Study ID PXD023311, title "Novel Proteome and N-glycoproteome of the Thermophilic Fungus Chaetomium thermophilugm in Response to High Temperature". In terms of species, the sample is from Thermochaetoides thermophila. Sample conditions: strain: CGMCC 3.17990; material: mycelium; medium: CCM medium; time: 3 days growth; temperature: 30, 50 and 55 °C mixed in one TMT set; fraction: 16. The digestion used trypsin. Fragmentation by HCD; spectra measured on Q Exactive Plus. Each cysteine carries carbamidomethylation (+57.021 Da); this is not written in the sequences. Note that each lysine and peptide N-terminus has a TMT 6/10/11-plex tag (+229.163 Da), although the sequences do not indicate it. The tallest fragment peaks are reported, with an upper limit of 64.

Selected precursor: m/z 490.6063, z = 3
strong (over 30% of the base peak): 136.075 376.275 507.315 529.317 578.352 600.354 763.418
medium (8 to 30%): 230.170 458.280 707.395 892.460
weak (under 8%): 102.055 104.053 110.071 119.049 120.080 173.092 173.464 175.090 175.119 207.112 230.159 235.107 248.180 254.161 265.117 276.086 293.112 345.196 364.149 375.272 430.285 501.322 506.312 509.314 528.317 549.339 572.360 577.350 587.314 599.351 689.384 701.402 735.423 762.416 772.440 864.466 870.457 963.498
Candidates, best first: {"DLAAYEAMK": "99%"}
Modifications: only the fixed ones
Share of listed intensity explained: 93%
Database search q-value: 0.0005
Protein: Eukaryotic translation initiation factor 3 subunit A (TIF32, G0SHB1)
Residues: 745-753
Organism: Chaetomium thermophilum
Order not fixed by the main ion series: none
Matched peaks: b4 600.354, immonium Y 136.075, y1 376.275, y3 578.352, y2 507.315, b3 529.317, b5 763.418, b6 892.460, y4 707.395, b2 458.280, tag ion 230.170, a4 572.360, y4-H2O 689.384, a5 735.423, immonium E 102.055, internal YE 293.112, b1 345.196, immonium M 104.053, b7 963.498, a3 501.322, a2 430.285, internal YE-CO 265.117, y2^2+ 254.161, internal AY-CO 207.112, a6 864.466, y5 870.457, internal AY 235.107, internal AYE 364.149